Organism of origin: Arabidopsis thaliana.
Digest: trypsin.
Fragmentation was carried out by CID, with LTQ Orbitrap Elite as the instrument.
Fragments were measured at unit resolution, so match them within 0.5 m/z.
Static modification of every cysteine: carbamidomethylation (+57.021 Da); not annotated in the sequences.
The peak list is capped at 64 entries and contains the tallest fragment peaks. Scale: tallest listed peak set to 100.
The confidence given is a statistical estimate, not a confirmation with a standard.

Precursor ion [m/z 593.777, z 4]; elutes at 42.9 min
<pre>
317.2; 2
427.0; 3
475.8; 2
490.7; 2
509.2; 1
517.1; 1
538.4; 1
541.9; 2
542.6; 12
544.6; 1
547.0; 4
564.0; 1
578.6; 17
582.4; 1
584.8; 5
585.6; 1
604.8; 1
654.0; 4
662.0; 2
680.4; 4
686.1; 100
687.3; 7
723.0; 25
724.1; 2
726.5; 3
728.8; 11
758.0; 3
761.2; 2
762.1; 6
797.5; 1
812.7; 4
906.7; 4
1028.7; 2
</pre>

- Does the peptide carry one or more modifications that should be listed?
  Modifications to report: none.

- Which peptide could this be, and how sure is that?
  TSQPFGMTAGEHFELKEDGYK (prob. 0.99)

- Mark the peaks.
  427.0  y7^2
654.0  y17^3
686.1  y18^3
723.0  y19-18^3
726.5  y12^2
728.8  y19^3
758.0  y20^3
762.1  y13^2
812.7  y14^2
906.7  y16^2

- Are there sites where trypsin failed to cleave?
  Missed sites: 1, after K16.

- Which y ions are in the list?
  y7, y12, y13, y14, y16, y17, y18, y19 and y20.

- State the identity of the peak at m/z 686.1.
  m/z 686.1 is assigned as y18^3, that is, the last 18 residues (PFGMTAGEHFELKEDGYK), charge 3+.

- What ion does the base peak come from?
  Ion: y18^3. m/z: 686.1. Corresponds to the last 18 residues (PFGMTAGEHFELKEDGYK), charge 3+.